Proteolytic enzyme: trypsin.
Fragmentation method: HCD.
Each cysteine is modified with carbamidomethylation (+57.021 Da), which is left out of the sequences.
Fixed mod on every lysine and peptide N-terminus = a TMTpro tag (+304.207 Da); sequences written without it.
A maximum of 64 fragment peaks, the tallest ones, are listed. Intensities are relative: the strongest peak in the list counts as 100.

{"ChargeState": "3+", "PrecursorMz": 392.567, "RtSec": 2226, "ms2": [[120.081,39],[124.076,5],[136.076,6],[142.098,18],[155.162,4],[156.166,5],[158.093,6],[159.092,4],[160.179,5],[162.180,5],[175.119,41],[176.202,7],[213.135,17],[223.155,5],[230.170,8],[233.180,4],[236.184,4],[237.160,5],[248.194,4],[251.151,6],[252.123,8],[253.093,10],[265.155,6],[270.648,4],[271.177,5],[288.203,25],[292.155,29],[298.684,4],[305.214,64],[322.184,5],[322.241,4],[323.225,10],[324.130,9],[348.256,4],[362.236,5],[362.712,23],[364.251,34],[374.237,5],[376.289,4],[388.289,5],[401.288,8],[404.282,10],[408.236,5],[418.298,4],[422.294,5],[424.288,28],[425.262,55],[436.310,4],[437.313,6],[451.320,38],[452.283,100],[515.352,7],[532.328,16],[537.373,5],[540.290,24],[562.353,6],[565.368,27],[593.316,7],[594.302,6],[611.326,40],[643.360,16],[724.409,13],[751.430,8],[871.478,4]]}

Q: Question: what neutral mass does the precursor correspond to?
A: 1174.679 Da, i.e. (m/z − 1.00728) × 3.

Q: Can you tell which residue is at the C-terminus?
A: Arginine, written R.

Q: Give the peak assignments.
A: [(175.119, "y1"), (288.203, "y2"), (425.262, "y3"), (213.135, "y3^2+"), (540.290, "y4"), (270.648, "y4^2+"), (611.326, "y5"), (724.409, "y6"), (362.712, "y6^2+"), (452.283, "b1"), (565.368, "b2"), (751.430, "b4"), (158.093, "y1-NH3"), (271.177, "y2-NH3"), (408.236, "y3-NH3"), (593.316, "y5-H2O"), (594.302, "y5-NH3"), (424.288, "a1"), (537.373, "a2"), (223.155, "HI-CO internal"), (251.151, "HI internal"), (253.093, "DH internal"), (324.130, "ADH internal"), (120.081, "Imm-F"), (305.214, "cleaved tag")]

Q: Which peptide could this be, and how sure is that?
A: FIADHIR
Conf.: almost certain